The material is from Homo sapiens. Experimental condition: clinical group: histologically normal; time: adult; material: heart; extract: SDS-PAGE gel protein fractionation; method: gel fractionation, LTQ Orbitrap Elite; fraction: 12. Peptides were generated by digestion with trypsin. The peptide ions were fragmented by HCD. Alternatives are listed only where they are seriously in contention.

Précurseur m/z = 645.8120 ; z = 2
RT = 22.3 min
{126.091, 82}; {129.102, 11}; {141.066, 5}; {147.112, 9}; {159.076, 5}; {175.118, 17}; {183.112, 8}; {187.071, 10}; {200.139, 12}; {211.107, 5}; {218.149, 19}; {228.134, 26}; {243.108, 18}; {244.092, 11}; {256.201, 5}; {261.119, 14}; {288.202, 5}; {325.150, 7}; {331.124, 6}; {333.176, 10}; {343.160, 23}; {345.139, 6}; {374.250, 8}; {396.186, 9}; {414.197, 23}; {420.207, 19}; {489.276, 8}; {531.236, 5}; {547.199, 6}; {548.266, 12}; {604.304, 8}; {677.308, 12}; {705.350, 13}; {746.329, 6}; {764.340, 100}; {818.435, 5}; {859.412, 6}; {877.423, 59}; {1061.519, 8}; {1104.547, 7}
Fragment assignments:
764.340 → y(7)
126.091 → imm. K(ac)-NH3
877.423 → y(8)
228.134 → internal GK[+42.0106]
343.160 → internal DGK[+42.0106]
414.197 → b(4)
218.149 → y(2)
420.207 → y(4)
548.266 → y(5)
200.139 → y(2)-H2O
677.308 → y(6)
129.102 → y(1)-H2O
244.092 → b(3)
333.176 → y(3)
187.071 → b(2)
396.186 → b(4)-H2O
147.112 → y(1)
1104.547 → y(10)
345.139 → internal SEQ
859.412 → y(8)-H2O
746.329 → y(7)-H2O
331.124 → internal QSD
531.236 → y(5)-NH3
159.076 → a(2)
Possible identities:
#1 ADGK[+42.0106]ISEQSDAK	0.95
PTMs: acetylation on K4
Elemental formula: C52H87N15O23
Calculated monoisotopic mass: 1289.6099 Da
Precursor mass error: -0.4 ppm
Observed mass: 1289.609 Da
Order not fixed by the main ion series: A1-D2